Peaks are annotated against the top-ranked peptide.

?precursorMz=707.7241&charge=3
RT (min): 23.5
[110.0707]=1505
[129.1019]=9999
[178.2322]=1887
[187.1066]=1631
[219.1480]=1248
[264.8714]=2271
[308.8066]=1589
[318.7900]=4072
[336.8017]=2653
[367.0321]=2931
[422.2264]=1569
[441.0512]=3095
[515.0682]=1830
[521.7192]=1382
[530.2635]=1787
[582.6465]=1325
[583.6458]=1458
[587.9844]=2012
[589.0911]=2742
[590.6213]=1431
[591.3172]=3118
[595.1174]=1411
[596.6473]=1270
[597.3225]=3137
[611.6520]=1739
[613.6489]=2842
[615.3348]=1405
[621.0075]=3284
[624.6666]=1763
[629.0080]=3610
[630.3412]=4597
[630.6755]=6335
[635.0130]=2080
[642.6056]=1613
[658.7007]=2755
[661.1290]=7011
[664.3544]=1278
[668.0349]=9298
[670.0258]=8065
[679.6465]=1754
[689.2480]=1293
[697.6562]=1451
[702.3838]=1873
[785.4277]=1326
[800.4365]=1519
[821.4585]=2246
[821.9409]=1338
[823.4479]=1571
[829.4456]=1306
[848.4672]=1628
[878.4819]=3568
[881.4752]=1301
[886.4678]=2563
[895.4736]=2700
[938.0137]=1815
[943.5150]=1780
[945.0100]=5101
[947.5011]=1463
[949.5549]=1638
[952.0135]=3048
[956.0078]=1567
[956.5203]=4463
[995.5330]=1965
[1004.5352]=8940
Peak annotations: {"591.3172": "y5-NH3", "670.0258": "y17+++", "821.4585": "y7", "878.4819": "b15++", "947.5011": "y16-NH3++", "949.5549": "y8", "952.0135": "b16++", "956.0078": "y16++", "956.5203": "b8", "995.5330": "y17-H2O++", "1004.5352": "y17++"}
Best candidate: IPANREFKSEKGRNKFVT [90%]
Formula: C94H153N29O27 | Matched intensity: 23% | Protein match: Complement C3 (C3, P01024) | Organism: Homo sapiens | Order not fixed by the main ion series: A3-K8, S9-E10, G12-K15, V17-T18

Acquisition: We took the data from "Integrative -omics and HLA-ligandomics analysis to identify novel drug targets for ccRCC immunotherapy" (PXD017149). Sample source (organism): Homo sapiens. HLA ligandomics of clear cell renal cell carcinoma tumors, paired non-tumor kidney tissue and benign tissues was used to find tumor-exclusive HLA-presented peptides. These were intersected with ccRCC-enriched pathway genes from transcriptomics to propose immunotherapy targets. Sample conditions: material: tumor tissue; clinical group: clear cell renal cell carcinoma; extract: HLA class II peptides (Tü39 and L243 immunoprecipitation). These peptides were analyzed without prior protease digestion. MS instrument: LTQ Orbitrap | fragmentation: HCD.